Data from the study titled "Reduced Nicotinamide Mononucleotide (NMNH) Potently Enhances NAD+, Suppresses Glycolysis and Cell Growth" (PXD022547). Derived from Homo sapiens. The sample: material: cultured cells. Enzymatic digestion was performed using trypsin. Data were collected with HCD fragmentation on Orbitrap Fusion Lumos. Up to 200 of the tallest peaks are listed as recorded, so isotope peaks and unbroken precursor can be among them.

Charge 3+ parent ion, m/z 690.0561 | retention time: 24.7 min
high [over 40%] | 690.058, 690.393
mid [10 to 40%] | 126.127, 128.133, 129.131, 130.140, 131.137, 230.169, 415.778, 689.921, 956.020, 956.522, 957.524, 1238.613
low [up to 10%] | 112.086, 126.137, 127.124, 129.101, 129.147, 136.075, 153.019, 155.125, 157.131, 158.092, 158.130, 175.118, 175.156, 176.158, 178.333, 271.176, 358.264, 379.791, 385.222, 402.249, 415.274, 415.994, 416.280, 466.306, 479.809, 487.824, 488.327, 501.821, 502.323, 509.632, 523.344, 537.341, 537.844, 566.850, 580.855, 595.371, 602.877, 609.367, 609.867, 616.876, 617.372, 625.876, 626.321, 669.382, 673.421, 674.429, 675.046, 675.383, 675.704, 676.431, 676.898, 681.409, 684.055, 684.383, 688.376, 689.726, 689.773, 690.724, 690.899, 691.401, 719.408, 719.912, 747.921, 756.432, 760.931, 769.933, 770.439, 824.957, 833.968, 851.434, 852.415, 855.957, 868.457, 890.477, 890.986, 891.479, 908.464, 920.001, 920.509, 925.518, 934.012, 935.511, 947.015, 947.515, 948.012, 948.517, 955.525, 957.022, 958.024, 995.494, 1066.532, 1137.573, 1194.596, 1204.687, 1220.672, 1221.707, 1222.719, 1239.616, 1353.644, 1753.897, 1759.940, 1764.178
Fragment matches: immonium R-17 = 112.086, reporter = 126.127, reporter = 127.124, reporter = 128.133, reporter = 129.131, reporter = 130.140, reporter = 131.137, immonium Y = 136.075, y1-17 = 158.092, y1 = 175.118, whole tag = 230.169, y2-17 = 271.176, b1 = 358.264, y3-17 = 385.222, y3 = 402.249, b3^2 = 415.778, b3^2 13C = 416.280, b4^2 = 466.306, b5^2 = 501.821, b5^2 13C = 502.323, b6^2 = 537.341, b6^2 13C = 537.844, b7^2 = 580.855, b8^2 = 609.367, b8^2 13C = 609.867, prec-18^3 = 684.055, y6 = 688.376, prec^3 = 690.058, prec^3 13C = 690.393, prec^3 13C2 = 690.724, b10^2 = 719.408, b10^2 13C = 719.912, b11-18^2 = 760.931, b11^2 = 769.933, b11^2 13C = 770.439, b12-18^2 = 824.957, b12^2 = 833.968, y7 = 851.434, y14^2 = 855.957, b13^2 = 890.986, y8 = 908.464, b14^2 = 947.515, b14^2 13C = 948.012, b14^2 13C2 = 948.517, y9 = 995.494, y10 = 1066.532, y11 = 1137.573, y12 = 1238.613, y12 13C = 1239.616, y13 = 1353.644
Match: [+229.1629]-KK[+229.1629]DTAASGYGTQNIR, 99%
Modified residues: a TMT 6/10/11-plex tag on the N-terminus and a TMT 6/10/11-plex tag on K2
Precursor error: -0.7 ppm
Protein match: Nitric oxide synthase-interacting protein (NOSIP, Q9Y314)
Protein positions: 20-34
Precursor neutral mass: 2067.146 Da